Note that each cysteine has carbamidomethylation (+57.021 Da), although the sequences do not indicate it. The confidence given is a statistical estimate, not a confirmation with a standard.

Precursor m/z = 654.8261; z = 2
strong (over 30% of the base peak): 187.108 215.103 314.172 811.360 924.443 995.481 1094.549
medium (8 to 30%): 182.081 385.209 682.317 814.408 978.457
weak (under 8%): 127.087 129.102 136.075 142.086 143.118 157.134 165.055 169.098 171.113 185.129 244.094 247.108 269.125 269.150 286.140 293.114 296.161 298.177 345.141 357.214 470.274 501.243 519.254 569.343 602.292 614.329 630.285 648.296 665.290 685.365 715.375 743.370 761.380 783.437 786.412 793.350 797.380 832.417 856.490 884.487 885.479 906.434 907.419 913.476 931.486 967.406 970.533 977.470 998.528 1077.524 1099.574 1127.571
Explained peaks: y1 +Y = 182.08, y5 = 682.32, y6 +E = 811.36, y7 +I = 924.44, y8 +A = 995.48, y9 +V = 1094.55, b2 +DV = 215.10, b3 +V = 314.17, b4 +A = 385.21, b7 +IER = 783.44, b8 +T = 884.49, b9 +N = 998.53, b10 +E = 1127.57, y2-18 = 293.11, y5-17 = 665.29, y6-18 = 793.35, y7-18 = 906.43, y7-17 = 907.42, y8-18 = 977.47, y8-17 = 978.46, y9-17 = 1077.52, b3-18 = 296.16, a2 = 187.11, a4 = 357.21, a8 = 856.49, a9 = 970.53, a10 = 1099.57, int. VA-28 = 143.12, int. AI-28 = 157.13, int. VA = 171.11, int. AI = 185.13, int. NE = 244.09, int. TNE = 345.14, int. AIER = 470.27, int. ERTN = 501.24, imm Y = 136.08
Interpretation: DVVAIERTNEY, confident, 99%
Mods: none
Calculated monoisotopic mass: 1307.6357 Da
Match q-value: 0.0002
Species: Caenorhabditis elegans
Stretches of unproven order: D1-V2

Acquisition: Species sampled: Caenorhabditis elegans. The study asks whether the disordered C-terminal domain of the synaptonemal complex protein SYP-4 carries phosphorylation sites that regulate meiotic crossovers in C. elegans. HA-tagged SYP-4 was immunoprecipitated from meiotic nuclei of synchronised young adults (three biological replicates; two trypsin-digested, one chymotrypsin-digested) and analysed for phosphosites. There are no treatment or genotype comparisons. Experimental condition: strain: syp-4::ha(ie29); gfp::cosa-1(meIs8); genotype: HA-tagged SYP-4, GFP-tagged COSA-1; material: meiotic nuclei from germline; time: young adult (48 hours after L1); medium: peptone-enriched nematode growth medium with E. coli OP50; treatment: bait: anti-HA antibody (SYP-4::HA); extract: anti-HA immunoprecipitation, in-gel digestion. Proteins were cut into peptides with chymotrypsin.